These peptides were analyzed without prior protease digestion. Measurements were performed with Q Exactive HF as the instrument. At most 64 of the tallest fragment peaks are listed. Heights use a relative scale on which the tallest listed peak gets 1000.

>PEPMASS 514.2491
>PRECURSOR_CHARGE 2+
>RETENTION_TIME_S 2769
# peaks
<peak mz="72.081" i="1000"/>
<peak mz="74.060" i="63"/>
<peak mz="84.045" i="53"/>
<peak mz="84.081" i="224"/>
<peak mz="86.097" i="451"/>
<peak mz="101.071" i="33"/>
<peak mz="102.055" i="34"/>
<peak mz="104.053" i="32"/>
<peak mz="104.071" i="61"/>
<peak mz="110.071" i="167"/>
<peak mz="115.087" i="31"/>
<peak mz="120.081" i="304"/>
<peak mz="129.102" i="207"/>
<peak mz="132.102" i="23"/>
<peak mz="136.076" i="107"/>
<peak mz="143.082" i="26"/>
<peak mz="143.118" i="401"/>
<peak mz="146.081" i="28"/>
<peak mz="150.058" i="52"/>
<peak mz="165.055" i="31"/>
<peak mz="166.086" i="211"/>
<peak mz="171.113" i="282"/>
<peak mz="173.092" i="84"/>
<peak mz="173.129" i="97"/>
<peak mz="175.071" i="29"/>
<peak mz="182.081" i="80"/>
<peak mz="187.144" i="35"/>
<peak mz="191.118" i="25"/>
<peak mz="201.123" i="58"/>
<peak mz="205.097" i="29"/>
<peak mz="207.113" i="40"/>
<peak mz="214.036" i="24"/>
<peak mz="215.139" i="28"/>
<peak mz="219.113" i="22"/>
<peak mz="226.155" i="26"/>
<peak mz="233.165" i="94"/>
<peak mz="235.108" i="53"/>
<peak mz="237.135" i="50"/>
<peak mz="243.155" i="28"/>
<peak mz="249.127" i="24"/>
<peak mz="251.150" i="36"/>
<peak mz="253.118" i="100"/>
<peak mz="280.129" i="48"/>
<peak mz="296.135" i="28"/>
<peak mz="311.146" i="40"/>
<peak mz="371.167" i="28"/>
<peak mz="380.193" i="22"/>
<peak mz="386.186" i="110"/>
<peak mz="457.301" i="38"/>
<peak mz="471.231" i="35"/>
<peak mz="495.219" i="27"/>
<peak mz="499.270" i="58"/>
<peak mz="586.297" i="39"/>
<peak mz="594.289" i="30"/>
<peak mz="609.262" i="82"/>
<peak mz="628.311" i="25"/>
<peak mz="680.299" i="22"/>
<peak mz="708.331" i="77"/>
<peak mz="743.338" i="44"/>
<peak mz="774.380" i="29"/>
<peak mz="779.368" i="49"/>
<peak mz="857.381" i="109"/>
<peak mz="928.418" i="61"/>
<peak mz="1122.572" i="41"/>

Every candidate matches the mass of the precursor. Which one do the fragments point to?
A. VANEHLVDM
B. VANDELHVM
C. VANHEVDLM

Which one? B, VANDELHVM. Matched b and y fragment ions: 5 for A, 10 for B and 5 for C.

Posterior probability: 99%
Peak annotations: immonium V (72.081) | immonium L/I (86.097) | a2 (143.118) | b2 (171.113) | immonium H (110.071) | y3 (386.186) | y7 (857.381) | y8 (928.418) | y4 (499.270) | immonium E-H2O (84.045) | y1 (150.058) | internal HV (237.135) | b7 (779.368) | y6 (743.338) | internal LH (251.150) | immonium E (102.055) | immonium M (104.053) | internal DELH (495.219) | y5 (628.311) | y2 (249.127) | internal ELH (380.193)